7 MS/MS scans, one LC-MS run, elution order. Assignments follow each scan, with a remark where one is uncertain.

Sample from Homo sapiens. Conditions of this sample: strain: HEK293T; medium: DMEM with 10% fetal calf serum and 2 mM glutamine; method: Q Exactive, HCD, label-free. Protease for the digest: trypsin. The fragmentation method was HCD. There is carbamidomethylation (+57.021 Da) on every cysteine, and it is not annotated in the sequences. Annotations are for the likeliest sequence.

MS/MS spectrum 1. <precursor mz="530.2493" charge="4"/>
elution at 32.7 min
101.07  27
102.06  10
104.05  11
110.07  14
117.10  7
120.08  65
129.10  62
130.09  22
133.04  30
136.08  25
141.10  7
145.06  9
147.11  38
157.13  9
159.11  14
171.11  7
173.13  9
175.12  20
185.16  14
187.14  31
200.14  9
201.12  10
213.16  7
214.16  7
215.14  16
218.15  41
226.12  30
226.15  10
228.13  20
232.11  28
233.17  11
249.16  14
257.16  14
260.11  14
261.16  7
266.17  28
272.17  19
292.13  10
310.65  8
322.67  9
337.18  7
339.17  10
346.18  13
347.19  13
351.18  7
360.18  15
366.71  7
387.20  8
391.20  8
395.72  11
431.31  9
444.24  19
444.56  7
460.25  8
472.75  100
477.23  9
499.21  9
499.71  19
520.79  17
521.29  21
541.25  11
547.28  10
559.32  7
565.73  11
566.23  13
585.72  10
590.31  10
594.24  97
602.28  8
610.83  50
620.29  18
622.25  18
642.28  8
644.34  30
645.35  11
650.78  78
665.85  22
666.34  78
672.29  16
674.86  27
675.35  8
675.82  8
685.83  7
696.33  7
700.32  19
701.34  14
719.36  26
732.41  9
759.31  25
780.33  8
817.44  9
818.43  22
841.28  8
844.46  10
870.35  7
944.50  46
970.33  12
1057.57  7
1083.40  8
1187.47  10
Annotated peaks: 147.11 y1, 218.15 y2, 347.19 y3, 622.25 y5, 759.31 y6, 565.73 y9++, 1187.47 y10, 594.24 y10++, 650.78 y11++, 700.32 y12++, 780.33 y13++, 226.15 b2, 460.25 b4, 559.32 b5, 719.36 b6, 360.18 b6++, 818.43 b7, 129.10 y1-H2O, 130.09 y1-NH3, 200.14 y2-H2O, 201.12 y2-NH3, 870.35 y7-NH3, 499.21 y8-H2O++, 499.71 y8-NH3++, 585.72 y10-NH3++, 642.28 y11-NH3++, 701.34 b6-H2O, 351.18 b6-H2O++, 101.07 immonium Q, 102.06 immonium E, 110.07 immonium H, 120.08 immonium F, 133.04 immonium C(cam), 566.23 y9++ iso1
Candidate peptides:
- PKFSVCVLGDQQHCDEAK	99%

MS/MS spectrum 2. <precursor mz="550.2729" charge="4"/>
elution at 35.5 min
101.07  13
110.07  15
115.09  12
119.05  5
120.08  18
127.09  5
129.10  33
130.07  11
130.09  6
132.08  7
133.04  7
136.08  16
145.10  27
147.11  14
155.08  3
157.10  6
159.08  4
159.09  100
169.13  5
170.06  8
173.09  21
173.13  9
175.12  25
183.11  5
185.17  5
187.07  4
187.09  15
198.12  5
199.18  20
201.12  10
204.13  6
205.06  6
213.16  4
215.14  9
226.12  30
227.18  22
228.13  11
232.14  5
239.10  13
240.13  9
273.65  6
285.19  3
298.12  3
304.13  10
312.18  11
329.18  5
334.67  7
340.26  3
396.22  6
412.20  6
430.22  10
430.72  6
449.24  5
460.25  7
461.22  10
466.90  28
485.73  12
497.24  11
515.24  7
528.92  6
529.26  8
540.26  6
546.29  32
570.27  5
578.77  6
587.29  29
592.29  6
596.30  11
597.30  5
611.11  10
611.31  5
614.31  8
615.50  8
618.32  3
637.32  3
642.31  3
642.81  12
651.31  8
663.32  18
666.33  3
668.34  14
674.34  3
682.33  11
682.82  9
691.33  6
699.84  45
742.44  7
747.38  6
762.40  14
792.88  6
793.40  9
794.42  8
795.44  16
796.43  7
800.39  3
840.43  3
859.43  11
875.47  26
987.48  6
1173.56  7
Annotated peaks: 175.12 y1, 312.18 y2, 449.24 y3, 546.29 y4, 273.65 y4++, 674.34 y5, 859.43 y7, 430.22 y7++, 987.48 y8, 1173.56 y9, 587.29 y9++, 651.31 y10++, 699.84 y11++, 466.90 y11+++, 792.88 y12++, 528.92 y12+++, 173.09 b2, 515.24 b6, 614.31 b7, 800.39 b8, 529.26 y4-NH3, 485.73 y8-NH3++, 578.77 y9-NH3++, 642.81 y10-NH3++, 691.33 y11-NH3++, 155.08 b2-H2O, 497.24 b6-H2O, 596.30 b7-H2O, 145.10 a2, 129.10 int. GV-CO, 157.10 int. GV, 187.07 int. EG, 198.12 int. PQ-CO, 226.12 int. PQ, 412.20 int. WPQ, 540.26 int. PQWQ, 101.07 immonium Q, 110.07 immonium H, 159.09 immonium W
Candidate peptides:
- TAEGVGVWPQWQGQQPHHR	99%

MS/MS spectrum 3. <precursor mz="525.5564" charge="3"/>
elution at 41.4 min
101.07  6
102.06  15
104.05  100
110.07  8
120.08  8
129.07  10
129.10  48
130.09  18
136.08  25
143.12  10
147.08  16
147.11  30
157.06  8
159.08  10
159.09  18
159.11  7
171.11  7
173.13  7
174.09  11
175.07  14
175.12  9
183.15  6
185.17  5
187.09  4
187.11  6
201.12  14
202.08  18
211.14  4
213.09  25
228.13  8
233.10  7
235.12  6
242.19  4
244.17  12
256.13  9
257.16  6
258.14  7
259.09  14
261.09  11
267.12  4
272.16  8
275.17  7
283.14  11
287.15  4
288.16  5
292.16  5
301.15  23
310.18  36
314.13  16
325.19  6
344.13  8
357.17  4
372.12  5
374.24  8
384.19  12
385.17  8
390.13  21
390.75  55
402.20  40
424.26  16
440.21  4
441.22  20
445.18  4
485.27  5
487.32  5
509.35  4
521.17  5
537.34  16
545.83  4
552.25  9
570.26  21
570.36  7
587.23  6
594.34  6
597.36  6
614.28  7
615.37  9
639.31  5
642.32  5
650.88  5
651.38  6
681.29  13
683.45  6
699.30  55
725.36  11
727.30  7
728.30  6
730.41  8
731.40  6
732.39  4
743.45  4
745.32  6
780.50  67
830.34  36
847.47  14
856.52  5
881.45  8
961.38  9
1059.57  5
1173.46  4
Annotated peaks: 147.11 y1, 310.18 y2, 441.22 y3, 570.26 y4, 699.30 y5, 830.34 y6, 961.38 y7, 1173.46 y9, 587.23 y9++, 202.08 b2, 301.15 b3, 402.20 b4, 614.28 b6, 745.32 b7, 129.10 y1-H2O, 130.09 y1-NH3, 292.16 y2-H2O, 147.08 y2-NH3++, 552.25 y4-H2O, 681.29 y5-H2O, 283.14 b3-H2O, 384.19 b4-H2O, 385.17 b4-NH3, 727.30 b7-H2O, 728.30 b7-NH3, 174.09 a2, 159.11 int. SV-CO, 173.13 int. VT-CO, 187.11 int. SV, 201.12 int. VT, 213.09 int. PD, 233.10 int. ME-CO, 259.09 int. EE, 261.09 int. ME, 288.16 int. SVT, 314.13 int. TPD, 344.13 int. PDM, 372.12 int. MEE-H2O, 390.13 int. MEE, 445.18 int. TPDM, 521.17 int. MMEE, 102.06 immonium E, 104.05 immonium M, 136.08 immonium Y
Candidate peptides:
- NSVTPDMMEEMYK	99%

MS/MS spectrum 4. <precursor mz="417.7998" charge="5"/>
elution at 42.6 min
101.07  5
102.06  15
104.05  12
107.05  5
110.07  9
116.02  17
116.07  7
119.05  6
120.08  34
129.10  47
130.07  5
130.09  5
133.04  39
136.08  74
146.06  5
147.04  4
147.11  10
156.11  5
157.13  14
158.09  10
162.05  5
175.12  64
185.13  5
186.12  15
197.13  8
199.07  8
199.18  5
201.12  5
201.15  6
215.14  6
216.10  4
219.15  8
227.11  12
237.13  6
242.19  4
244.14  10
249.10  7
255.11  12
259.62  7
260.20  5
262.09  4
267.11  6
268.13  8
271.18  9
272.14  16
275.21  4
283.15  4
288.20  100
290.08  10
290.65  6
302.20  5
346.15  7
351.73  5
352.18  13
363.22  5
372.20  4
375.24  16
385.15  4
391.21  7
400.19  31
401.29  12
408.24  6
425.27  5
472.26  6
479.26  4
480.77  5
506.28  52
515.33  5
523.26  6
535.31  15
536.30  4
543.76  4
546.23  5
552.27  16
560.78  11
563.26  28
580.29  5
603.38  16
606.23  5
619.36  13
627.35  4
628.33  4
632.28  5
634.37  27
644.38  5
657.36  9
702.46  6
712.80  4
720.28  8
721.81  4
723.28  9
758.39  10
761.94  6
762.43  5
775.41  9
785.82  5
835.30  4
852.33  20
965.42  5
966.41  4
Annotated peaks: 175.12 y1, 288.20 y2, 401.29 y3, 201.15 y3++, 515.33 y4, 644.38 y5, 775.41 y6, 480.77 y8++, 560.78 y9++, 272.14 b2, 400.19 b3, 563.26 b4, 723.28 b5, 852.33 b6, 965.42 b7, 785.82 b12++, 158.09 y1-NH3, 271.18 y2-NH3, 627.35 y5-NH3, 758.39 y6-NH3, 472.26 y8-NH3++, 552.27 y9-NH3++, 255.11 b2-NH3, 546.23 b4-NH3, 835.30 b6-NH3, 244.14 a2, 372.20 a3, 186.12 int. GK, 262.09 int. CE-CO, 290.08 int. CE, 346.15 int. CGK, 101.07 immonium Q, 102.06 immonium E, 104.05 immonium M, 133.04 immonium C(cam), 136.08 immonium Y
Candidate peptides:
- DRQYCELCGKMENLLR	99%

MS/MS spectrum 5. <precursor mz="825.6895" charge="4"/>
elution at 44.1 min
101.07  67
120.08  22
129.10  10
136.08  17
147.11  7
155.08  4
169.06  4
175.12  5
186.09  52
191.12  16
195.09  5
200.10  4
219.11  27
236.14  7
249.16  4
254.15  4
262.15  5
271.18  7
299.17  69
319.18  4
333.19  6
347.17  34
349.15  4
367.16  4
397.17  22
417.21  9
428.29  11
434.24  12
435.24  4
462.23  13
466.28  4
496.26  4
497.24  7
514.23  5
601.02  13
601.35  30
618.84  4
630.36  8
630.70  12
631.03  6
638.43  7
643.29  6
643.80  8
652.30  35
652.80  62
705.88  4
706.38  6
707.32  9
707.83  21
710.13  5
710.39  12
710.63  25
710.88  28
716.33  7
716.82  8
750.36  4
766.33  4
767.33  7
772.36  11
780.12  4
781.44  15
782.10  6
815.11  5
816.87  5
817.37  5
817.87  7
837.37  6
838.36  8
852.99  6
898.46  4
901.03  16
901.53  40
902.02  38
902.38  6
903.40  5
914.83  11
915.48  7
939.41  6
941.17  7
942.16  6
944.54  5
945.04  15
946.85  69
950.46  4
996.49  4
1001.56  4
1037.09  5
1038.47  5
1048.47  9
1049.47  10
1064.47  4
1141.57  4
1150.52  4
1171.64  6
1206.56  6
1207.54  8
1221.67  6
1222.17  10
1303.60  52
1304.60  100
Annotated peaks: 147.11 y1, 428.29 y4, 638.43 y6, 852.99 y17++, 901.53 y18++, 601.35 y18+++, 945.04 y19++, 630.36 y19+++, 1001.56 y20++, 1037.09 y21++, 1171.64 y24++, 781.44 y24+++, 1222.17 y25++, 815.11 y25+++, 946.85 y29+++, 186.09 b2, 299.17 b3, 462.23 b4, 129.10 y1-H2O, 169.06 b2-NH3, 1038.47 b10-NH3, 271.18 a3, 434.24 a4, 101.07 immonium Q, 136.08 immonium Y, 630.70 y19+++ iso1
Candidate peptides:
- ANLYPPSNTPGDALSPGGGLRPN[Deamidated]GQTKPLPALK	75%
- ANLYPPSNTPGDALSPGGGLRPNGQ[Deamidated]TKPLPALK	15%

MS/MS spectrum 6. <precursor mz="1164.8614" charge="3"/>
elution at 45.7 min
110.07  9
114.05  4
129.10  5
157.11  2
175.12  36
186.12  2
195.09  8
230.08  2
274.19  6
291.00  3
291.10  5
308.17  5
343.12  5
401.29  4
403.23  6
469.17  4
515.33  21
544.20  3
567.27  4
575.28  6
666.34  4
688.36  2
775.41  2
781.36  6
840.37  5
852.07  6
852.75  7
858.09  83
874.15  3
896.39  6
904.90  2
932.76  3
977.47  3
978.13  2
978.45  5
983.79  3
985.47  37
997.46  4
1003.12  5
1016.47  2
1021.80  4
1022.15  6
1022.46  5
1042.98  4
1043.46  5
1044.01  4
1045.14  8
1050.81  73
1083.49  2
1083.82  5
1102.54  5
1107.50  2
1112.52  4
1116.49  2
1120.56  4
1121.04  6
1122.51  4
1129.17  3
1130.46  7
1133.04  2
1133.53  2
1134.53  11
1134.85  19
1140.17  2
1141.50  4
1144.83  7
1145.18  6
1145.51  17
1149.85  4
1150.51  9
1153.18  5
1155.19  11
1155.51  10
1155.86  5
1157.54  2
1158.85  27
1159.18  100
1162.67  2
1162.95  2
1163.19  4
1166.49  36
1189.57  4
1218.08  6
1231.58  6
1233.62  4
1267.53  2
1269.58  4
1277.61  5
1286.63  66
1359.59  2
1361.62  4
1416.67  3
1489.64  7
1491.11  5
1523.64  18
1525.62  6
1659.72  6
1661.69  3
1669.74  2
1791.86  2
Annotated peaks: 175.12 y1, 401.29 y3, 515.33 y4, 775.41 y6, 1120.56 y9, 1233.62 y10, 985.47 y15++, 1042.98 y16++, 1121.04 y17++, 1277.61 y20++, 1050.81 y28+++, 114.05 b1, 343.12 b3, 544.20 b6, 1523.64 b16, 840.37 b17++, 1130.46 b21++, 1359.59 b25++, 1489.64 b27++, 1659.72 b30++, 157.11 y1-H2O, 1102.54 y9-H2O, 1112.52 y17-NH3++, 469.17 b5-H2O, 1158.85 prec-H2O+++, 1159.18 prec-NH3+++
Candidate peptides:
- [Acetyl]-ANDSGGPGGPSPSERDRQYCELCGKMENLLR	90%

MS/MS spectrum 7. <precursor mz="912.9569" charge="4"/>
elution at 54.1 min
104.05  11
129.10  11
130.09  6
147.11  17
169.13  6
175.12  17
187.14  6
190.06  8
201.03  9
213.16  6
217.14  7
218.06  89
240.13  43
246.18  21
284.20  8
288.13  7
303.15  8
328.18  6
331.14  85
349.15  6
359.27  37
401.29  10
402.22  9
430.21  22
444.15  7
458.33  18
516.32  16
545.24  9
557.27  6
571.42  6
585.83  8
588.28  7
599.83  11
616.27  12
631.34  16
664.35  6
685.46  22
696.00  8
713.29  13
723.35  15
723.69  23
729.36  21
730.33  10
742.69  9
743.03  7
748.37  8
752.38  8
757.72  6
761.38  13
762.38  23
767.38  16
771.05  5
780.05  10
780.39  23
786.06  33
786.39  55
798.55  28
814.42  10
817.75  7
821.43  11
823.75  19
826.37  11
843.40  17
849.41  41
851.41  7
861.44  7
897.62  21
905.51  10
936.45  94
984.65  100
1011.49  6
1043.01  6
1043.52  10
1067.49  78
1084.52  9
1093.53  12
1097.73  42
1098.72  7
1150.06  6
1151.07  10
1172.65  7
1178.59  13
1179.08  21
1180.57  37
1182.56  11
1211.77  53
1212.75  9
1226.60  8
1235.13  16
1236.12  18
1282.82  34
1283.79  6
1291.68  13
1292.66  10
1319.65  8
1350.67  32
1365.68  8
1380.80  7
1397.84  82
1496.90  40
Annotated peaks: 175.12 y1, 401.29 y3, 516.32 y4, 631.34 y5, 762.38 y6, 849.41 y7, 936.45 y8, 1067.49 y9, 1180.57 y10, 1350.67 y12, 557.27 b5, 599.83 b10++, 664.35 b11++, 821.43 b14++, 1043.01 b18++, 1093.53 b19++, 729.36 b19+++, 1150.06 b20++, 1178.59 b21++, 786.06 b21+++, 1235.13 b22++, 823.75 b22+++, 1291.68 b23++, 861.44 b23+++, 1084.52 b19-H2O++, 1226.60 b22-NH3++, 284.20 int. IGL, 444.15 int. EPGC, 104.05 immonium M, 786.39 b21+++ iso1, 1179.08 b21++ iso1
Candidate peptides:
- DIRGDKITWIEGKEPGCETIGLLMSSMDDLIR	99%